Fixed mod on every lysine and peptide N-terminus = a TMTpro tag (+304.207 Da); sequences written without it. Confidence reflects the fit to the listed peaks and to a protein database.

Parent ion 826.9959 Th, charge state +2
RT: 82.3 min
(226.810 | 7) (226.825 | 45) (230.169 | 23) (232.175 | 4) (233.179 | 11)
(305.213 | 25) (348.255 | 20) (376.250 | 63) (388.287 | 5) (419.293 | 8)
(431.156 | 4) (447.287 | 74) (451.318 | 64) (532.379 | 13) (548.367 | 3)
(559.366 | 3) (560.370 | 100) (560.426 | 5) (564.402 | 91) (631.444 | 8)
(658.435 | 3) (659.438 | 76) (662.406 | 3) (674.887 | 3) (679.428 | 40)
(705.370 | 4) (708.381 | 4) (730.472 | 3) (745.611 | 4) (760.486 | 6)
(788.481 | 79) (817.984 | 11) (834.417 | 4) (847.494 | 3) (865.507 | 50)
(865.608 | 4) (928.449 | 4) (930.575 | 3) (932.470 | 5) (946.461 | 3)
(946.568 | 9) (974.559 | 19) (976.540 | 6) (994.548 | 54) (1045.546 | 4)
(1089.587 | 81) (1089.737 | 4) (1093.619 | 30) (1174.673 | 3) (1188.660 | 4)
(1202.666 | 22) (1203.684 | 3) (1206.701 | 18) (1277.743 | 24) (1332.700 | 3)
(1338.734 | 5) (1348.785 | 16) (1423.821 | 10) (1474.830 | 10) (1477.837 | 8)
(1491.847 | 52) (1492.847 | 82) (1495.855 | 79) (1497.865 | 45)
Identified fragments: 305.213 whole tag, 348.255 a1, 376.250 b1, 419.293 a2, 431.156 EWD internal, 447.287 b2, 451.318 y1, 532.379 a3, 560.370 b3, 564.402 y2, 631.444 a4, 659.438 b4, 662.406 y3-NH3, 679.428 y3, 760.486 a5, 788.481 b5, 817.984 precursor-H2O++, 847.494 y4-H2O, 865.507 y4, 946.568 a6, 974.559 b6, 976.540 y5-H2O, 994.548 y5, 1089.587 b7, 1093.619 y6, 1174.673 a8, 1202.666 b8, 1206.701 y7, 1277.743 y8
Top candidate: AALVEWDLK, probability 99%
Modified residues: only the fixed ones; Monoisotopic mass: 1651.9794 Da; Precursor error: -1.3 ppm; Protein's organism: Bdellovibrio bacteriovorus; Order taken from the database: none

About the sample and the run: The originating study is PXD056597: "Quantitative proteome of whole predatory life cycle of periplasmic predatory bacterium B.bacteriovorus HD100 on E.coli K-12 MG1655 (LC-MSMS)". Sample origin: Bdellovibrio bacteriovorus HD100. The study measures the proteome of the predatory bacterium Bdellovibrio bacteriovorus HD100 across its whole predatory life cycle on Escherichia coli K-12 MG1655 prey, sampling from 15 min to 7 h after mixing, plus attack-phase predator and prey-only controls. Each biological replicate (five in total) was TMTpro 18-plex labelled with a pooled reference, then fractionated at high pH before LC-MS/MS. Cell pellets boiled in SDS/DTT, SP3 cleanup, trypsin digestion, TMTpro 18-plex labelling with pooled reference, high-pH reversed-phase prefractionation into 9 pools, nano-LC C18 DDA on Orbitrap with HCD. Experimental condition: strain: HD100 and K-12 MG1655; material: cell pellet; genotype: wild type; medium: Ca/HEPES buffer. Enzymatic digestion was performed using trypsin. The measurements were made on Orbitrap Fusion Lumos.